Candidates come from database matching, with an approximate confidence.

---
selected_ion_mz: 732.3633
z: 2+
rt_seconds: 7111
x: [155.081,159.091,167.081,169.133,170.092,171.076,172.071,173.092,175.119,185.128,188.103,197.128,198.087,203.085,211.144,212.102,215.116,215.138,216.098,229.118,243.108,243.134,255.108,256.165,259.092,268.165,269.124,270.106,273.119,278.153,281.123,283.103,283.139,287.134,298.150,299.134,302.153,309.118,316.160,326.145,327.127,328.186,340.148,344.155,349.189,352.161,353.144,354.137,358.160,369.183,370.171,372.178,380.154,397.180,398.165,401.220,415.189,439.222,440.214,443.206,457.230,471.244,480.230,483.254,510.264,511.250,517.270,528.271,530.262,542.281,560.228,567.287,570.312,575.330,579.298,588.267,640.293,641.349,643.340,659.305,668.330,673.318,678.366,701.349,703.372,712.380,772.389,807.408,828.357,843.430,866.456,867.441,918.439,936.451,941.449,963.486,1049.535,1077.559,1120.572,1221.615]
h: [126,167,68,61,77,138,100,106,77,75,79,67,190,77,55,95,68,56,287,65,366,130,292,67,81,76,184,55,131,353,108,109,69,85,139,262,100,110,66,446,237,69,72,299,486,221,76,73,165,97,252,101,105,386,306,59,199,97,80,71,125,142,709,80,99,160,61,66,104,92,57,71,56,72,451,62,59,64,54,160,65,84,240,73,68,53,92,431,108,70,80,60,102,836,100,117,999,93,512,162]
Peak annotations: 278.153 -> y2; 349.189 -> y3; 480.230 -> y4; 579.298 -> y5; 678.366 -> y6; 807.408 -> y7; 936.451 -> y8; 1049.535 -> y9; 1120.572 -> y10; 1221.615 -> y11; 668.330 -> y12++; 243.108 -> b3; 344.155 -> b4; 415.189 -> b5; 528.271 -> b6; 918.439 -> y8-H2O; 326.145 -> b4-H2O; 327.127 -> b4-NH3; 397.180 -> b5-H2O; 398.165 -> b5-NH3; 510.264 -> b6-H2O; 511.250 -> b6-NH3; 640.293 -> b7-NH3; 215.116 -> a3; 316.160 -> a4; 155.081 -> int. TA-H2O; 172.071 -> int. GN; 173.092 -> int. TA; 185.128 -> int. AL; 188.103 -> int. NT-CO; 198.087 -> int. NT-H2O; 203.085 -> int. MA; 215.138 -> int. LE-CO; 216.098 -> int. NT; 229.118 -> int. EV; 243.134 -> int. LE; 255.108 -> int. GNT-H2O; 259.092 -> int. EE; 269.124 -> int. NTA-H2O; 273.119 -> int. GNT; 287.134 -> int. NTA; 302.153 -> int. VMA; 328.186 -> int. EVV; 340.148 -> int. EEV-H2O; 358.160 -> int. EEV; 372.178 -> int. LEE; 401.220 -> int. VVMA; 457.230 -> int. EEVV; 471.244 -> int. LEEV
Leading candidate: AGNTALEEVVMAMK
Probability correct: 0.99
Mods: none; Chemical formula: C61H106N16O21S2; Theoretical neutral mass: 1462.7160 Da; Precursor mass error: -2.7 ppm; Cleavages seen: 11 of 13; Protein match: 2-isopropylmalate synthase (leuA, Q5LWC0); Protein's organism: Ruegeria pomeroyi; Neutral mass: 1462.712 Da; Residues whose order the peaks leave open: A1-G2, M13-K14

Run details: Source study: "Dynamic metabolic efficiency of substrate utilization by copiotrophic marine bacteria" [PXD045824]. Species in the dataset: Alteromonas macleodii and Ruegeria pomeroyi DSS-3. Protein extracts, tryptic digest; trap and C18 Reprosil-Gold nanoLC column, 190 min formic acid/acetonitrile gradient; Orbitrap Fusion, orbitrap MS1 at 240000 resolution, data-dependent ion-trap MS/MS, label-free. Sample details: strain: DSS-3; material: cells; medium: acetate. The digestion used trypsin. Spectra from Orbitrap Fusion.